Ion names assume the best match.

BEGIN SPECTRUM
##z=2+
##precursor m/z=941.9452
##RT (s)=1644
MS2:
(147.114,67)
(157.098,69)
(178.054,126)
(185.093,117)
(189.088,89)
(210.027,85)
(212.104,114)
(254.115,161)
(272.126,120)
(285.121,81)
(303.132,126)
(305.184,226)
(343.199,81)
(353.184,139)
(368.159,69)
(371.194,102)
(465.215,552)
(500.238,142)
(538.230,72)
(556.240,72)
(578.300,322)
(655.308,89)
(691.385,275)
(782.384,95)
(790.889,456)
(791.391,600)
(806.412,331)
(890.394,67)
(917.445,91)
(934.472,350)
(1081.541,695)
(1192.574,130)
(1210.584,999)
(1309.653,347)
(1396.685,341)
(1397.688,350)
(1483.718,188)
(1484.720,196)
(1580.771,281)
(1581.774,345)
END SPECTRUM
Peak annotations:
  147.114 y1
  157.098 internal PS-CO
  185.093 internal PS
  189.088 b2
  212.104 internal NP
  254.115 internal PSS-H2O
  272.126 internal PSS
  285.121 b3-H2O
  303.132 b3
  305.184 y3
  371.194 internal PSSV
  465.215 y4
  500.238 internal PSSVE
  556.240 b6-H2O
  578.300 y5
  655.308 b7-H2O
  691.385 y6
  790.889 y14 2+
  791.391 y14 2+ M+1
  806.412 y7
  917.445 y8-NH3
  934.472 y8
  1081.541 y9
  1192.574 y10-H2O
  1210.584 y10
  1309.653 y11
  1396.685 y12
  1397.688 y12 M+1
  1483.718 y13
  1484.720 y13 M+1
  1580.771 y14
  1581.774 y14 M+1
Proposed peptide: TSNPSSVEFQDLLC(+57.02)GTK
Estimated confidence: almost certain, 99%
Calculated mass: 1881.8778 Da
Precursor error: -1.1 ppm
Bonds covered: 14 of 16
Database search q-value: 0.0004
From protein: Orotidine 5'-phosphate decarboxylase (pyrF, Q1Q1G1)
Position in protein: 180-196
Species: Kuenenia stuttgartiensis
Observed mass: 1881.876 Da
Order not fixed by the main ion series: T1-S2, G15-T16

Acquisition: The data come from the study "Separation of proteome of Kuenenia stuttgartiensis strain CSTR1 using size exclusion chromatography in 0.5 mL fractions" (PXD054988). Sample: Candidatus Kuenenia stuttgartensis. Recorded for this sample: run type: fraction series; strain: CSTR1; material: cell extract; extract: size exclusion fraction F18 (0.5 mL); fraction: F18. Cleaved with trypsin. The fragmentation method was HCD, and the measurements were made on Orbitrap Fusion.